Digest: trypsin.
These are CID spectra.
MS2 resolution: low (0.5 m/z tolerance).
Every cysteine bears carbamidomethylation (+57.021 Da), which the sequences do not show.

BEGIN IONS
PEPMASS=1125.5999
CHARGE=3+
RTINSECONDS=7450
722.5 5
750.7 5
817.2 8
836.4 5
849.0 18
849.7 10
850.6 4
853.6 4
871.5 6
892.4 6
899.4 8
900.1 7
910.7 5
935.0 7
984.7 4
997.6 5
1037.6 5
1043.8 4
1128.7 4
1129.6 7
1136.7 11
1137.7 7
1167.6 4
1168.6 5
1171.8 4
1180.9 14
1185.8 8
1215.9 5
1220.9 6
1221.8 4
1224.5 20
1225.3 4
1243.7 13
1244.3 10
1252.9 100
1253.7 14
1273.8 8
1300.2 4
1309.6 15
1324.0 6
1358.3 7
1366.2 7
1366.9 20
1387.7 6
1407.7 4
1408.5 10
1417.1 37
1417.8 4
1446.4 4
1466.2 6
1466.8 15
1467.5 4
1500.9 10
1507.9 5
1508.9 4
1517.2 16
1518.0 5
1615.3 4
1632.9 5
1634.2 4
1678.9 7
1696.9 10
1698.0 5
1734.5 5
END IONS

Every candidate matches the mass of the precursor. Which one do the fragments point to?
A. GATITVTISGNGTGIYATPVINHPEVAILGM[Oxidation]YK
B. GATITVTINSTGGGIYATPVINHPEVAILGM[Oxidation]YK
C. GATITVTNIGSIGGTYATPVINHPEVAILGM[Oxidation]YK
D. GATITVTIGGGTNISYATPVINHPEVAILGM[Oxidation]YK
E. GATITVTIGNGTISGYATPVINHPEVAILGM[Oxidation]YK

C; GATITVTNIGSIGGTYATPVINHPEVAILGM[Oxidation]YK. b and y ions that find a matching peak: 19 for A, 21 for B, 24 for C, 21 for D and 19 for E.

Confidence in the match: very strong
Peak assignments:
  722.5 y6-H2O
  849.0 y15^2+
  853.6 b9-H2O
  871.5 b9
  899.4 y16^2+
  997.6 b11-H2O
  1128.7 b12
  1136.7 y10
  1137.7 y10 isotope
  1180.9 y22^2+
  1185.8 b13
  1224.5 y23^2+ or b25-H2O^2+
  1243.7 y24-H2O^2+
  1252.9 y24^2+
  1273.8 y11
  1309.6 y25^2+ or b27-H2O^2+
  1387.7 y12
  1417.1 y27^2+
  1500.9 y13
  1517.2 y29^2+
  1678.9 b18
  1696.9 y15
  1698.0 y15 isotope